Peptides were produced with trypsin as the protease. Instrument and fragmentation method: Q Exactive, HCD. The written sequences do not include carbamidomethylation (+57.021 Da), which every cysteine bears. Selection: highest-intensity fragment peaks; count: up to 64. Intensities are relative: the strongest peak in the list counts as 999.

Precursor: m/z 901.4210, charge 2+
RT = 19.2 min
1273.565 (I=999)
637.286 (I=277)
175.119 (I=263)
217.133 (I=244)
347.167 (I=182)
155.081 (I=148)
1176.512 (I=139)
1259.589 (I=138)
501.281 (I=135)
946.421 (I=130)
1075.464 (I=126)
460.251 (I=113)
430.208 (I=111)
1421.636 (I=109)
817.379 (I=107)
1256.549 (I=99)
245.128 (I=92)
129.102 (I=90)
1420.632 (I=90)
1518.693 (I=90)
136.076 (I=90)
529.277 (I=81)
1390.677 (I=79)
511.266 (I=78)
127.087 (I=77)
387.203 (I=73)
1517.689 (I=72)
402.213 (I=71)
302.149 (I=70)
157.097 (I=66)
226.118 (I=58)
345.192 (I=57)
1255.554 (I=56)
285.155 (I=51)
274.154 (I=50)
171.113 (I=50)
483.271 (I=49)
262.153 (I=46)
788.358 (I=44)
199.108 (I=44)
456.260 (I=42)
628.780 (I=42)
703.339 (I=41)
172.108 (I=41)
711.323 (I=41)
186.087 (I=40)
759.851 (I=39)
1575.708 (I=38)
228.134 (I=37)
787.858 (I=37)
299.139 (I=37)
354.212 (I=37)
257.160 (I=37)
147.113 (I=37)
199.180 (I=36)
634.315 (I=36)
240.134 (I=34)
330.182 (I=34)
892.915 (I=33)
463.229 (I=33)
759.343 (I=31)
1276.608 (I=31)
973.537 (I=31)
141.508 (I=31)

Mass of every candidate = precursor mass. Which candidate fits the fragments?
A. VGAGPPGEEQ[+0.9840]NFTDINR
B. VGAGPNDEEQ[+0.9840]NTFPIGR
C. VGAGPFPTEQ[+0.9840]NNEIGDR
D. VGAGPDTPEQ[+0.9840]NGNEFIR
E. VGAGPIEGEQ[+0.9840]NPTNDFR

Answer: C, VGAGPFPTEQ[+0.9840]NNEIGDR.

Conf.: 0.95
Identified fragments:
127.087: int GP-CO
129.102: a2
155.081: int GP
157.097: b2
171.113: int IG
175.119: y1
186.087: int GAG
199.108: int PT
217.133: int PF-CO
226.118: int AGP
228.134: b3
245.128: int PF
257.160: a4
285.155: b4
302.149: int GPF
347.167: y3
460.251: y4
501.281: a6
511.266: b6-H2O
529.277: b6
637.286: y11 2+
703.339: y6
759.343: y13 2+
759.851: y13 2+ M+1
787.858: y14 2+
788.358: y14 2+ M+1
817.379: y7
892.915: p-NH3 2+
946.421: y8
1075.464: y9
1176.512: y10
1255.554: y11-H2O
1256.549: y11-NH3
1273.565: y11
1420.632: y12
1421.636: y12 M+1
1517.689: y13
1518.693: y13 M+1